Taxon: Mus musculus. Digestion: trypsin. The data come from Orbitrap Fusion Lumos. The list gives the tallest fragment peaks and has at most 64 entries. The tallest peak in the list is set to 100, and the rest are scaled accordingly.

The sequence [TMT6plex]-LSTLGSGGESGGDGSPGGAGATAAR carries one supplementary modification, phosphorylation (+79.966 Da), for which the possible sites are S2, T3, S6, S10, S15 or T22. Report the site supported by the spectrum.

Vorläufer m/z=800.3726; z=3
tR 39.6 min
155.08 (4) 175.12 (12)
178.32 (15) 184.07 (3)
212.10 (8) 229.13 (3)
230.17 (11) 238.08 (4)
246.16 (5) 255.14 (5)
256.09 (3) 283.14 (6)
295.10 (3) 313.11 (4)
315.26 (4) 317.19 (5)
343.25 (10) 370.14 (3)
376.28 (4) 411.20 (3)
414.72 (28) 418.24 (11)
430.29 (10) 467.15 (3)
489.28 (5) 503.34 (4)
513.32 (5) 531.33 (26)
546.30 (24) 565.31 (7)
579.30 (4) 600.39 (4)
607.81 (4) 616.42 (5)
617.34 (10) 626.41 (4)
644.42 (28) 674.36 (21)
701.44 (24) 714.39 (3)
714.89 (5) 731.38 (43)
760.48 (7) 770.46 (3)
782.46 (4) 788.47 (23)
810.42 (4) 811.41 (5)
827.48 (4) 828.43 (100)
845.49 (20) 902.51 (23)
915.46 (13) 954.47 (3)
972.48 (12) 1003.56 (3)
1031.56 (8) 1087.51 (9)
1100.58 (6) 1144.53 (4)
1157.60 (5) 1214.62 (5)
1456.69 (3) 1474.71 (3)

S10 accounts for b6 at 788.47, b7 at 845.49 and b8 at 902.51, which S6 cannot do. Putting the modification on S10 matches y11 at 915.46, y12 at 972.48 and y13 at 1087.51; putting it on S15 does not. The site that agrees with b3 at 531.33, b4 at 644.42 and b5 at 701.44 is S10 and not T3. The modification sits at S10, so the peptide is [TMT6plex]-LSTLGSGGES[Phospho]GGDGSPGGAGATAAR.

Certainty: 99%
Peak annotations: 155.08 int. PG; 175.12 y1; 212.10 int. PGG; 229.13 y2-NH3; 230.17 cleaved tag; 246.16 y2; 283.14 int. PGGA; 315.26 a1; 317.19 y3; 343.25 b1; 411.20 int. PGGAGA; 414.72 y10^2; 418.24 y4; 430.29 b2; 489.28 y5; 503.34 a3; 513.32 b3-H2O; 531.33 b3; 546.30 y6; 616.42 a4; 617.34 y7; 626.41 b4-H2O; 644.42 b4; 674.36 y8; 701.44 b5; 731.38 y9; 760.48 a6; 770.46 b6-H2O; 788.47 b6; 810.42 y10-H2O; 811.41 y10-NH3; 827.48 b7-H2O; 828.43 y10; 845.49 b7; 902.51 b8; 915.46 y11; 954.47 y12-H2O; 972.48 y12; 1003.56 a9; 1031.56 b9; 1087.51 y13; 1100.58 b10-H3PO4; 1144.53 y14; 1157.60 b11-H3PO4; 1214.62 b12-H3PO4